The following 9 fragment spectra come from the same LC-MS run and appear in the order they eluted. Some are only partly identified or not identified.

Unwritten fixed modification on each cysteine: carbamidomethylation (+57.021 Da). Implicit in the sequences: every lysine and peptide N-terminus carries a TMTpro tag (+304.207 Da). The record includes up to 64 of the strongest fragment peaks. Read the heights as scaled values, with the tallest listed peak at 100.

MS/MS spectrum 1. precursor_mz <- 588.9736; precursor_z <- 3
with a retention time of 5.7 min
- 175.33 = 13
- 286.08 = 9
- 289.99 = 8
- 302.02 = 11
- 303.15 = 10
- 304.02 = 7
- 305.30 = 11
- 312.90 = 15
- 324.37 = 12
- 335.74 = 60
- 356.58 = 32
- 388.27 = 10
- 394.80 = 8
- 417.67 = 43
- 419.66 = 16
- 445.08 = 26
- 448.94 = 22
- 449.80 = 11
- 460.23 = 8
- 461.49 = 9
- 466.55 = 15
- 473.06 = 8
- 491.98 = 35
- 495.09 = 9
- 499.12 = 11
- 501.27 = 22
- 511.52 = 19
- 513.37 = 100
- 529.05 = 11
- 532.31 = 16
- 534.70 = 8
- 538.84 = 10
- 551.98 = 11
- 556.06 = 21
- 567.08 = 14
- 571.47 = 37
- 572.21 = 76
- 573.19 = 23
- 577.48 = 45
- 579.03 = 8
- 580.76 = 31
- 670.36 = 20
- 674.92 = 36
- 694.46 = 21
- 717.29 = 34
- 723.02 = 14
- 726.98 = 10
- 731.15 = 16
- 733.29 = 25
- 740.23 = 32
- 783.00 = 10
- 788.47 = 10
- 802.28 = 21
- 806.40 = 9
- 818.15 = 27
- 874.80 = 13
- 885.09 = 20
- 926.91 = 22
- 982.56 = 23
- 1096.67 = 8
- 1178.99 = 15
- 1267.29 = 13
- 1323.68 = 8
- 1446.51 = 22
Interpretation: NNHLNQAVHEER 70%
Fragment assignments:
  175.33 y1+
  286.08 y2-H2O+ or y4++
  335.74 b3++
  445.08 b9+++
  491.98 y8++
  513.37 b6++
  670.36 b3+
  740.23 y6+
  982.56 y8+
  1096.67 b7+

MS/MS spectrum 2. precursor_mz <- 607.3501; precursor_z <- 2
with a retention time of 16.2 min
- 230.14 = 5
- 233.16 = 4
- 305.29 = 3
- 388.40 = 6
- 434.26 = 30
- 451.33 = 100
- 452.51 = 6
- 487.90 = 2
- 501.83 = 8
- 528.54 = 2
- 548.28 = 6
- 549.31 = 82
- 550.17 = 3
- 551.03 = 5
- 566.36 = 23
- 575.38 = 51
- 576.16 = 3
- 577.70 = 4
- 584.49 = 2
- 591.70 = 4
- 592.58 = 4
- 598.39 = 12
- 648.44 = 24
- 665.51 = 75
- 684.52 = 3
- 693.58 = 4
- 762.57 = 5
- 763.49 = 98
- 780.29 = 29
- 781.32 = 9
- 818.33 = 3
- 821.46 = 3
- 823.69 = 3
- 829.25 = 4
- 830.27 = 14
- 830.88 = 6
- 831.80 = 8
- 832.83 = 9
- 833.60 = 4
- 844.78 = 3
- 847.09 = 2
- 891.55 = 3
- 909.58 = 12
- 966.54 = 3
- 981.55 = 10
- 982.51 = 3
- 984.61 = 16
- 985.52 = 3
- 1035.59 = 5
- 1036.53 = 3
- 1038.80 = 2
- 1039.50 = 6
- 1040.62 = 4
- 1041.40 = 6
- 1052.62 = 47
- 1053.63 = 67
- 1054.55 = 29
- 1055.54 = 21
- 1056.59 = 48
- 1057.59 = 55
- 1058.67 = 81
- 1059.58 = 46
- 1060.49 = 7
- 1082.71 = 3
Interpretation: no reliable match

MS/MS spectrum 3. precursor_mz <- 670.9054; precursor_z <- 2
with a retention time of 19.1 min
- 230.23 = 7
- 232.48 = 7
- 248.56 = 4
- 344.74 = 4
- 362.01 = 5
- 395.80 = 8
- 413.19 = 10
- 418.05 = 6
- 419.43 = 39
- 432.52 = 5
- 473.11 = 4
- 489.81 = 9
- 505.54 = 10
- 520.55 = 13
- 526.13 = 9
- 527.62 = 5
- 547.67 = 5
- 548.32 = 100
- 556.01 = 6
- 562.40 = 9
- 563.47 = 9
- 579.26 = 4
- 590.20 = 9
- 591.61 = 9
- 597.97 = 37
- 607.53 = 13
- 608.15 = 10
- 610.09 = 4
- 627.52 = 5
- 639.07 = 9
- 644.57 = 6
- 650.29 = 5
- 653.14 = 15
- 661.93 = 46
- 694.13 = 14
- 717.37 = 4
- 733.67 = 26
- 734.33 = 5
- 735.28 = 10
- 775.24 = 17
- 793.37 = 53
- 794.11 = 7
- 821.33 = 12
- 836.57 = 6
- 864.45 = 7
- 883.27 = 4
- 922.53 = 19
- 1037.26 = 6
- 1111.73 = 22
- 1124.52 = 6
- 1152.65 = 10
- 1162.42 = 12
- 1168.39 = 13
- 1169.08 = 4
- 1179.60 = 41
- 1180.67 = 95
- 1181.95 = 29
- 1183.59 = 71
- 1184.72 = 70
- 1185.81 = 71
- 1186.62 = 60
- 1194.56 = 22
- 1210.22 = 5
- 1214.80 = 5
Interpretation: no confident match

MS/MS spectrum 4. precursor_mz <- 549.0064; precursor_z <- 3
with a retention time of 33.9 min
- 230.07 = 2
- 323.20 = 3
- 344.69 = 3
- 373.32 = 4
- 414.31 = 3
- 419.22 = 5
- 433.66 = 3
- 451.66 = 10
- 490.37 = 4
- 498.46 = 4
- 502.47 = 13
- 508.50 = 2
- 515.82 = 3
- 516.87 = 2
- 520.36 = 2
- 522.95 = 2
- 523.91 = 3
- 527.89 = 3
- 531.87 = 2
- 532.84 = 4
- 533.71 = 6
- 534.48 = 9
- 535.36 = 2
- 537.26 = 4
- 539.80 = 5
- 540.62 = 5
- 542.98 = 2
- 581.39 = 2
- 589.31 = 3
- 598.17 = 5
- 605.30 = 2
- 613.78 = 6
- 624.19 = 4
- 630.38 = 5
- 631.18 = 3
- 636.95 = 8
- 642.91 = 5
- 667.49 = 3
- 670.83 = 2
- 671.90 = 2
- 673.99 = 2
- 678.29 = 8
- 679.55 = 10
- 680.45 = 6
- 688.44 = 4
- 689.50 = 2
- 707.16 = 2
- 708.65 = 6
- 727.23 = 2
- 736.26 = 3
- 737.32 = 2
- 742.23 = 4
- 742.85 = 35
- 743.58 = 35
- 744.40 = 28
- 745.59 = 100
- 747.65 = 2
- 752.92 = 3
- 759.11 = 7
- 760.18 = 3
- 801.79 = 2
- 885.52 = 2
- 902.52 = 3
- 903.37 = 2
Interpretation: NPNIPKPTR 70%
Fragment assignments:
  373.32 y3+
  419.22 b1+
  451.66 y5++
  630.38 b3+
  743.58 b4+
  902.52 y5+

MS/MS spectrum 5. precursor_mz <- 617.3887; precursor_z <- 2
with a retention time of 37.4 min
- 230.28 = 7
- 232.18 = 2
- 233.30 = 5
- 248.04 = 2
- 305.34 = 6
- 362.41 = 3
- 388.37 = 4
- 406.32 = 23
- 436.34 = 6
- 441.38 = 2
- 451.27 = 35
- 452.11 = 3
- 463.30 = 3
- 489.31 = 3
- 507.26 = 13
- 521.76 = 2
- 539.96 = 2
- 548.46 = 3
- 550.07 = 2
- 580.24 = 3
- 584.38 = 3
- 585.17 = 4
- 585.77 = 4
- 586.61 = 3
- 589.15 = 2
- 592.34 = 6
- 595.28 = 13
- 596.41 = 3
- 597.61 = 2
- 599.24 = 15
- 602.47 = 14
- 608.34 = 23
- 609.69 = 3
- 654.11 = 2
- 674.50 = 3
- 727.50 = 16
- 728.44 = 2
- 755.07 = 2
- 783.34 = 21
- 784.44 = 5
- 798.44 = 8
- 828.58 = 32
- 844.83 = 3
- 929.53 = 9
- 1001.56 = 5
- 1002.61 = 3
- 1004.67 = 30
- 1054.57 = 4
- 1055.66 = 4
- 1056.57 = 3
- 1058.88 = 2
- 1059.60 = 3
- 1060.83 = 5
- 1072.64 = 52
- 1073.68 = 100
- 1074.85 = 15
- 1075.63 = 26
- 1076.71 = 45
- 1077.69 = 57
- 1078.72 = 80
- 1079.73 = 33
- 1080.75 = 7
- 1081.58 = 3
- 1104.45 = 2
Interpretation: unidentified

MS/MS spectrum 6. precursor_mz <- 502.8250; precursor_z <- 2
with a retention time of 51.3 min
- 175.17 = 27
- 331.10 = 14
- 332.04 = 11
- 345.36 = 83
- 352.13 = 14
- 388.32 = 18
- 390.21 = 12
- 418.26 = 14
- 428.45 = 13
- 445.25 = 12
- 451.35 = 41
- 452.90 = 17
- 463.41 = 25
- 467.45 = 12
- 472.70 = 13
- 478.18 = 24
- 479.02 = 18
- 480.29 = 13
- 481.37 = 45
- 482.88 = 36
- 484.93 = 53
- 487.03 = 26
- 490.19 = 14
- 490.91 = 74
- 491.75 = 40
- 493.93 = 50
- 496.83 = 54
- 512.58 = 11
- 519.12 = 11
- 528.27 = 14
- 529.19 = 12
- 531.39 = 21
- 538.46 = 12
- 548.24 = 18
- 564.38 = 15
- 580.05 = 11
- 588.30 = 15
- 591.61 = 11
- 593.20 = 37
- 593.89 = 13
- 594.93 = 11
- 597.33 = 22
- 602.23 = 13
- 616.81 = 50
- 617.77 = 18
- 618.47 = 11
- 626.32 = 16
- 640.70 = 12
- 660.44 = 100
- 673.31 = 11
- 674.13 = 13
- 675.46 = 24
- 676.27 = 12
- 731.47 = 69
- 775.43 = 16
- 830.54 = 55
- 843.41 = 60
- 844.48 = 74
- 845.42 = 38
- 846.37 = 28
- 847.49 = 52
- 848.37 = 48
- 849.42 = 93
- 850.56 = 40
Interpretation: unidentified

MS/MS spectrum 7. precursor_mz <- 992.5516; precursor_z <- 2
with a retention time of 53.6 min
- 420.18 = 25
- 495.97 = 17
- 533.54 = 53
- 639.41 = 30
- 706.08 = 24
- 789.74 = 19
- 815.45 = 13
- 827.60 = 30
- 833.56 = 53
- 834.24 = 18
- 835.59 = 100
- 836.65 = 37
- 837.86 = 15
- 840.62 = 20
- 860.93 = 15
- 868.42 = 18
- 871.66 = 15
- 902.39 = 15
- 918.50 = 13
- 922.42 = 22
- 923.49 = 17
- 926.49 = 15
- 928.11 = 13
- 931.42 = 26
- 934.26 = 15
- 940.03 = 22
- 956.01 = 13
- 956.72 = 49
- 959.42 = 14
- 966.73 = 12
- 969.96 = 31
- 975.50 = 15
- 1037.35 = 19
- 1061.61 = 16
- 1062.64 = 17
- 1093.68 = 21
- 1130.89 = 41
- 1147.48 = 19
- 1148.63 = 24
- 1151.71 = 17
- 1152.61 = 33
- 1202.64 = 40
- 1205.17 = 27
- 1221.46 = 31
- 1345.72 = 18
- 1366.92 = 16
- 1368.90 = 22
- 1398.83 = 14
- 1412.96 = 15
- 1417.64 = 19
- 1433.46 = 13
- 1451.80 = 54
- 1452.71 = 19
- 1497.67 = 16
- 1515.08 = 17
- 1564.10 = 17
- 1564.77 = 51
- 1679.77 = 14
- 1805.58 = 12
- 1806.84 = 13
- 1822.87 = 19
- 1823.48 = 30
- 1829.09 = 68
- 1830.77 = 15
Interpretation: none found

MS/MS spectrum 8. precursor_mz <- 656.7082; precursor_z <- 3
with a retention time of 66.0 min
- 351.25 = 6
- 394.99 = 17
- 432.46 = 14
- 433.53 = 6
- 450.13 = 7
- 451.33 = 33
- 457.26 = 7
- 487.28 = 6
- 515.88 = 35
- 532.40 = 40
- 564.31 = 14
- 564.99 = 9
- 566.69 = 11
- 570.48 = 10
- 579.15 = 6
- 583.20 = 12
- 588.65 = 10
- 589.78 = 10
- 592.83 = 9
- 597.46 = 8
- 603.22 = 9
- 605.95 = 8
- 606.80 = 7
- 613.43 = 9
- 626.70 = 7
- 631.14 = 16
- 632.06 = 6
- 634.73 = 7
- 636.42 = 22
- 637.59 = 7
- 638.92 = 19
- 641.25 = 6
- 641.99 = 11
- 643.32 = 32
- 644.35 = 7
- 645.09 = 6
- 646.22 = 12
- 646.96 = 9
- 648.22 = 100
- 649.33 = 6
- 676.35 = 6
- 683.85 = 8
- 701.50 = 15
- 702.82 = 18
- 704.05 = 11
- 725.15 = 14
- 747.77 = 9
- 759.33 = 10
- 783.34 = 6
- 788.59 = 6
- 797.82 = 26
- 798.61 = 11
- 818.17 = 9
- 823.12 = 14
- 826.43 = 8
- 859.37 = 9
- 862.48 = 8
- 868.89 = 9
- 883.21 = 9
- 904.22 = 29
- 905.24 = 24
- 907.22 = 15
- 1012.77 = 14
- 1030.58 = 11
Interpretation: GLTTTEMTQHLK 70%
Fragment assignments:
  351.25 y3++
  451.33 y1+
  457.26 b2-H2O+
  564.31 y2+
  570.48 b8++
  646.22 y8++
  701.50 y3+
  702.82 b10++
  747.77 y10++
  759.33 b11++

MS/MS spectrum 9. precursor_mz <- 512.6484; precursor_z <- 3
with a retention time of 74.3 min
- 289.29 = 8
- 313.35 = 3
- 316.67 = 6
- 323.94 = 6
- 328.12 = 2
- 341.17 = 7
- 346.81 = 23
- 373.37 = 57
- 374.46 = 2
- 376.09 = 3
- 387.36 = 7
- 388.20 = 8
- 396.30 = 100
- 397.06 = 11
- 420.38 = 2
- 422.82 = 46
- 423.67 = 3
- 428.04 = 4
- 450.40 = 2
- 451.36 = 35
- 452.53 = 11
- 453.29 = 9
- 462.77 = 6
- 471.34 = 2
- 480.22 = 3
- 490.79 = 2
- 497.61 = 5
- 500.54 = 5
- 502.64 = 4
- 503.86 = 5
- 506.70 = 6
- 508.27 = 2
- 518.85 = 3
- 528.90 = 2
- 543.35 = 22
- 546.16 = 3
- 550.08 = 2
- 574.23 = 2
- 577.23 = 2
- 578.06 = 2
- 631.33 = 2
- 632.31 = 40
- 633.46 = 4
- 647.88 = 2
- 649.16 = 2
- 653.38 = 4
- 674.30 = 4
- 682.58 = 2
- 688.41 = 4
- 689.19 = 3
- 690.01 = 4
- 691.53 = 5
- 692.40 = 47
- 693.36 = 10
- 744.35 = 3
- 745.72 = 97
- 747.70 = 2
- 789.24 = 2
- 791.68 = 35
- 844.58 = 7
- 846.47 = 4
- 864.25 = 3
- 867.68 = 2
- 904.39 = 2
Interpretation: unidentified

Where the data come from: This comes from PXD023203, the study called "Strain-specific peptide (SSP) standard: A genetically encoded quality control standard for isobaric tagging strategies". This one is from Mus musculus. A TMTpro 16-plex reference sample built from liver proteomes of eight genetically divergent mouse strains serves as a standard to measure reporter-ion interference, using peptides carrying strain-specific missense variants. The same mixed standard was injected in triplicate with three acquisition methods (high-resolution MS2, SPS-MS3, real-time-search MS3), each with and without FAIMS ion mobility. The protease used was trypsin. Peptides were fragmented with CID and the spectra were recorded on Orbitrap Eclipse. The fragment scans are low resolution (about ±0.5 m/z).